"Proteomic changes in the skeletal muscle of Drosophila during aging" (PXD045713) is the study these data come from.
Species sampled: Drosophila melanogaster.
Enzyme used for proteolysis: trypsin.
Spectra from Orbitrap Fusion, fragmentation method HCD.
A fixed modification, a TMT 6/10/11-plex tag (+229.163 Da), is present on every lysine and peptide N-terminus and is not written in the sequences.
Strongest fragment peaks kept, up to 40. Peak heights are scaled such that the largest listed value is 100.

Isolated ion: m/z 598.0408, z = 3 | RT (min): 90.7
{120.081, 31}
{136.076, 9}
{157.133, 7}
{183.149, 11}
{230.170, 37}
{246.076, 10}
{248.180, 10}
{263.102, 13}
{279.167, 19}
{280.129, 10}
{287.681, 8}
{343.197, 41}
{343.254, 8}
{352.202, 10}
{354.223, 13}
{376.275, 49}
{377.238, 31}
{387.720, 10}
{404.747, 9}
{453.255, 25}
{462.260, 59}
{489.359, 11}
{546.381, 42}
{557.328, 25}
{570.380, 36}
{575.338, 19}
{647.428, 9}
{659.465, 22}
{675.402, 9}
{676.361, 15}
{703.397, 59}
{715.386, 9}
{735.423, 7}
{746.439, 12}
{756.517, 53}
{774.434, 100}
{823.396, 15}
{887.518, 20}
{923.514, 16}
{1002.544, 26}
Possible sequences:
1. ILNHTDIPLGIK (confidence 0.99)
PTMs: only the fixed ones
Theoretical neutral mass: 1791.1024 Da
Intensity explained: 41%
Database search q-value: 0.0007
Source protein: LD40262p (p190, Q7JQY8)
Location: 496-507
Protein's organism: Drosophila melanogaster
Neutral mass: 1791.101 Da
Order not shown by the fragments: L2-N3
What each peak is: 230.170 -> whole tag | 343.254 -> b(1) | 354.223 -> b(4)^2 | 376.275 -> y(1) | 404.747 -> b(5)^2 | 453.255 -> b(6)-H2O^2 | 462.260 -> b(6)^2 | 489.359 -> y(2) | 546.381 -> y(3) | 570.380 -> b(3) | 659.465 -> y(4) | 756.517 -> y(5) | 923.514 -> b(6)